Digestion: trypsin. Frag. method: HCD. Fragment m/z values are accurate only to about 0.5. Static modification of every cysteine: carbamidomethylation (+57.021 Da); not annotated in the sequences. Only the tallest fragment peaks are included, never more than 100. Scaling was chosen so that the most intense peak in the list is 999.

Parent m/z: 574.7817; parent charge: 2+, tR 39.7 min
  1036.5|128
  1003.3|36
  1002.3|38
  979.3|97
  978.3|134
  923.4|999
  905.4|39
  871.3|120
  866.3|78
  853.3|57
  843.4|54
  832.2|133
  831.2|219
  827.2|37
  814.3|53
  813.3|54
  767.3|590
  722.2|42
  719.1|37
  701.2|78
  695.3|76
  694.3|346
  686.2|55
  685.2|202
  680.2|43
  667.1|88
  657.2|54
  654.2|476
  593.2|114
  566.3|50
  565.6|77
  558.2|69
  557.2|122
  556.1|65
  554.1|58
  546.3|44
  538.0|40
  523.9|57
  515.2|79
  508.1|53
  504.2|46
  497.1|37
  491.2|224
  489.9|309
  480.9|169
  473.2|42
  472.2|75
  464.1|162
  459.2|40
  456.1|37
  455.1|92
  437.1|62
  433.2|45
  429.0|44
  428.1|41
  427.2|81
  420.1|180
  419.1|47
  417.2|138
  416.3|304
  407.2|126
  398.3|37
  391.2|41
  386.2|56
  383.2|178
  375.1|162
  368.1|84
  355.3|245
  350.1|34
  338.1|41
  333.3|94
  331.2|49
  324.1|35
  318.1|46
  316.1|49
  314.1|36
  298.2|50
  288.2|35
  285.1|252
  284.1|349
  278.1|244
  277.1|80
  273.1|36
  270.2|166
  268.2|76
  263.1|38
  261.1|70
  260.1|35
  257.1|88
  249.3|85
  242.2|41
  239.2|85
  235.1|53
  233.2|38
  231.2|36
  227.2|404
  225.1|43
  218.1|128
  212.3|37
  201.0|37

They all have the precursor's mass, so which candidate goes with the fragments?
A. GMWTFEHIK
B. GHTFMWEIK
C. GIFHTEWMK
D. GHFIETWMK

C (GIFHTEWMK). b and y ion matches: 5 for A, 6 for B, 15 for C and 9 for D.

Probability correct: 99%
Identified fragments: y2 = 278.1, y3 = 464.1, y4 = 593.2, y5 = 694.3, y6 = 831.2, y6++ = 416.3, y7 = 978.3, y7++ = 489.9, b3 = 318.1, b4 = 455.1, b5 = 556.1, b6 = 685.2, b7 = 871.3, b8 = 1002.3, y2-H2O = 260.1, y6-H2O = 813.3, y6-H2O++ = 407.2, b4-H2O = 437.1, b6-H2O = 667.1, b7-H2O = 853.3, a4 or b7-H2O++ = 427.2, b4 isotope = 456.1, b6 isotope = 686.2, y5 isotope = 695.3, y6 isotope = 832.2, y7 isotope = 979.3